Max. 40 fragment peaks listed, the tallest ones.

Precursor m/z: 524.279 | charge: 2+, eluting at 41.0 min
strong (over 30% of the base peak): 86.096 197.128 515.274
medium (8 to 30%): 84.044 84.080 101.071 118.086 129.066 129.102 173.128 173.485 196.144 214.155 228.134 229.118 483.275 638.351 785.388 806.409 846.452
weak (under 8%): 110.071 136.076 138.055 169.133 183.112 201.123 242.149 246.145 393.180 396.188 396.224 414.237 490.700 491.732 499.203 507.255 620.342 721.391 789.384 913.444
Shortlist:
1. QIGDKIM(ox)QV - confident
PTMs: oxidation on M7
Molecular formula: C44H78N12O15S
Calculated mass: 1046.5430 Da
Source protein: Tax1-binding protein 3 (TAX1BP3, O14907)
Taxon: Homo sapiens
Precursor neutral mass: 1046.543 Da
Peak labels: 515.274: parent-H2O^2 | 86.096: immonium L/I | 806.409: y(7) | 214.155: a(2) | 84.044: immonium Q-NH3 | 84.080: immonium K-NH3 | 101.071: a(1) | 638.351: b(6)-NH3 | 785.388: b(7)-NH3 | 118.086: y(1) | 229.118: y(2)-NH3 | 228.134: y(2)-H2O | 246.145: y(2) | 913.444: b(8)-NH3 | 396.188: b(4)-H2O | 242.149: b(2) | 789.384: y(7)-NH3 | 414.237: int(IGDK) | 393.180: y(3)

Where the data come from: Organism of origin: Homo sapiens. Experimental condition: run type: fraction series; strain: SK-N-MC expressing HLA-A*02:01; material: cells; health: Ewing sarcoma; treatment: interferon gamma; dose: 100 IU/mL; time: 24 h; extract: HLA class I peptides (bb7.2 immunoprecipitation); fraction: 3. No protease was added before measurement. Acquisition details: instrument Orbitrap Fusion, fragmentation HCD.